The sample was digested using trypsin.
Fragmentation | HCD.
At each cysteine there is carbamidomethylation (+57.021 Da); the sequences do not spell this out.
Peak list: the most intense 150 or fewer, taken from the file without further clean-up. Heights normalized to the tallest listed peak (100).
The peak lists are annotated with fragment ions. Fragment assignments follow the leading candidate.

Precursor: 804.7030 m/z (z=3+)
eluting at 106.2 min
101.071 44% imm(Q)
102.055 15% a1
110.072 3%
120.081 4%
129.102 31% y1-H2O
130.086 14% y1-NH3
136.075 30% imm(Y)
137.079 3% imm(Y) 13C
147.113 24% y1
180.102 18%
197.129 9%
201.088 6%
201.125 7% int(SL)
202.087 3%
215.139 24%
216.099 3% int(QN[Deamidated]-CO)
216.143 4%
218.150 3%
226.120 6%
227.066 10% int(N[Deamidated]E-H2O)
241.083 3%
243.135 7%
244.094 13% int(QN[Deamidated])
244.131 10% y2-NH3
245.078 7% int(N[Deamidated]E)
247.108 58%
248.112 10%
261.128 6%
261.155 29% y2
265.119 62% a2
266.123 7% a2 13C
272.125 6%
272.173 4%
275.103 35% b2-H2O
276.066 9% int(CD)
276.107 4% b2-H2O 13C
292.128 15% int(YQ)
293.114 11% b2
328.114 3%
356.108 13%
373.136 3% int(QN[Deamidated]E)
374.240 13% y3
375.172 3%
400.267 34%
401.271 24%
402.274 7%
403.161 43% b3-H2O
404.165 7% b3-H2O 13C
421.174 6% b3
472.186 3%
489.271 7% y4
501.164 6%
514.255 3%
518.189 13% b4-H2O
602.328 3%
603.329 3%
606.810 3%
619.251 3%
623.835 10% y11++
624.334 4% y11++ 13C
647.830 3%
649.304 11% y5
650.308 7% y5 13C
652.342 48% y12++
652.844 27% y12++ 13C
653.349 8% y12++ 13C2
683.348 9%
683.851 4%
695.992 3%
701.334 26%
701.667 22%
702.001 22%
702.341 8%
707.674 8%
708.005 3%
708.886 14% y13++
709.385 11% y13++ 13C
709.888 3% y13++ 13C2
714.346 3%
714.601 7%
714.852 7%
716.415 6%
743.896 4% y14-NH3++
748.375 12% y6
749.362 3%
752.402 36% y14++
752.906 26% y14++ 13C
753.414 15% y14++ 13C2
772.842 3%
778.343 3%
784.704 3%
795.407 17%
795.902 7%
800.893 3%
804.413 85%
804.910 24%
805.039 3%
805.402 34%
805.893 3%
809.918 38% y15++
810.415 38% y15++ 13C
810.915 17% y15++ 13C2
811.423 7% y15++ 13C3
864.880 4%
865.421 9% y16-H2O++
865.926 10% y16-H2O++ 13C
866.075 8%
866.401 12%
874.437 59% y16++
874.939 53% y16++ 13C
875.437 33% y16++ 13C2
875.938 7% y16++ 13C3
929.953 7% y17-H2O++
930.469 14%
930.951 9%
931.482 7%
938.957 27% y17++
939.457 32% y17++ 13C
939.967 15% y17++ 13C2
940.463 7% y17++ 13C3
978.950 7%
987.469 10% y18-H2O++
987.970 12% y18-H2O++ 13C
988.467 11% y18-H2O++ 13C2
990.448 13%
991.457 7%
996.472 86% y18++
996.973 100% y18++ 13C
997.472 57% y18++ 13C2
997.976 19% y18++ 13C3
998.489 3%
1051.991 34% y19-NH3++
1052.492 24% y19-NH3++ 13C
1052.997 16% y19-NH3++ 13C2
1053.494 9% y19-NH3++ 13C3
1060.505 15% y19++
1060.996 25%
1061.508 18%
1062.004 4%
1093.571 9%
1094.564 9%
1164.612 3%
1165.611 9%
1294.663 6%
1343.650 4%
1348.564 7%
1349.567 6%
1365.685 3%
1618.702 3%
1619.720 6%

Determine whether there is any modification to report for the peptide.
Yes, modified as follows: deamidation on N4.

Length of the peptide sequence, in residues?
It has 21 residues.

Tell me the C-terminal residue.
Lysine, symbol K.

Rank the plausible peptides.
EYQN[Deamidated]EEDSLGGSRVVVCDINK
Confidence in the match: 0.99
Other candidates: none close